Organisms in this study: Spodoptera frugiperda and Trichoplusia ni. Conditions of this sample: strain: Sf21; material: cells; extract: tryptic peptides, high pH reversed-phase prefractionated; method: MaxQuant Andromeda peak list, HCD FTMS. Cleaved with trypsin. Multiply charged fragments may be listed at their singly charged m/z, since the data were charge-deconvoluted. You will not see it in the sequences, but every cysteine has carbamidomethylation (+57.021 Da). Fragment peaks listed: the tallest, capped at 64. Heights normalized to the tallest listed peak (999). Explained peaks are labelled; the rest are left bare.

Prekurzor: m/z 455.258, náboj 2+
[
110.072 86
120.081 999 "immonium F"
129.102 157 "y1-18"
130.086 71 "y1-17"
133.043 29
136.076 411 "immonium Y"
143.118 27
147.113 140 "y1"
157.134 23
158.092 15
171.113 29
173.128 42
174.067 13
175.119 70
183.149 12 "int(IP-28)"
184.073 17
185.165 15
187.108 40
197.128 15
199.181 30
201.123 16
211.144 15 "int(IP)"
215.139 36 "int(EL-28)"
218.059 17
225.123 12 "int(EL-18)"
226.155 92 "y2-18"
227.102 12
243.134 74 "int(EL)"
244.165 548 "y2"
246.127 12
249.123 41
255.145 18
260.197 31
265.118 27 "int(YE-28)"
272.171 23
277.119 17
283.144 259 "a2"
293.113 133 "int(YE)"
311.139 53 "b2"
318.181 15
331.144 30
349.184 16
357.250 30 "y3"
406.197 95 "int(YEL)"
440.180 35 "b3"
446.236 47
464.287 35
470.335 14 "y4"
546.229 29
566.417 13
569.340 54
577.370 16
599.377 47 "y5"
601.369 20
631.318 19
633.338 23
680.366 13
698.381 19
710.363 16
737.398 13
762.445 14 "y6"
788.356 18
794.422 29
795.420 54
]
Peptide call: FYELIPK
Confidence: 0.50
Alternatives: FYEIIPK [0.50]
These differ only by I and L, which have the same mass.
Precursor neutral mass: 908.501 Da